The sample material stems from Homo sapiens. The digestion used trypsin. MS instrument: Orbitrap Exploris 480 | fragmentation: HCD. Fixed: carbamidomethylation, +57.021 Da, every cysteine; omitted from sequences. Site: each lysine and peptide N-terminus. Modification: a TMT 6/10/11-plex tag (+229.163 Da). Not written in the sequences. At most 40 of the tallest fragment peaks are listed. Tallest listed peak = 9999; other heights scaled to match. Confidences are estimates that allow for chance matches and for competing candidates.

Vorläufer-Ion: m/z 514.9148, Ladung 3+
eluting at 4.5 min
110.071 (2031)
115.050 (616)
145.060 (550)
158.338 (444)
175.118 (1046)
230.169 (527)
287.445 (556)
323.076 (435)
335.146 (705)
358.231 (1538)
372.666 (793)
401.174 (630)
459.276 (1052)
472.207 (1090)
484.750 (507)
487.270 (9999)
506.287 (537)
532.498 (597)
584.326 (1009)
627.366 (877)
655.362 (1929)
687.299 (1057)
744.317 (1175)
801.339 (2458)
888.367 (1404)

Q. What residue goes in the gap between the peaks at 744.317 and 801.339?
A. Difference 57.022, in line with glycine (G) (residue mass 57.021).

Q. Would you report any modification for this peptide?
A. No, none to report.

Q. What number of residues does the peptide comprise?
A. 13 residues.

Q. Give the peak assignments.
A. y1 +R = 175.118; y3 +CH = 472.207; y6 +GGT = 687.299; y7 +G = 744.317; y7^2+ = 372.666; y8 +G = 801.339; y8^2+ = 401.174; y9 +S = 888.367; b1 +Q = 358.231; b2 +E = 487.270; b3 +P = 584.326; b4 +A = 655.362; y6-H2O^2+ = 335.146; a2 = 459.276; a4 = 627.366; GG internal = 115.050; SG internal = 145.060; H immonium = 110.071; intact tag = 230.169

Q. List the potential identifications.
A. QEPASGGGGTCHR
Estimated probability: 0.99

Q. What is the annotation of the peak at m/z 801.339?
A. Identity of m/z 801.339: y8 - the last 8 residues (GGGGTCHR), charge 1+.

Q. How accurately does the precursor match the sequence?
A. The deviation from the calculated m/z of 514.9142 is +1.2 ppm.

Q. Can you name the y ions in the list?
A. y1, y3, y6, y7, y8 and y9.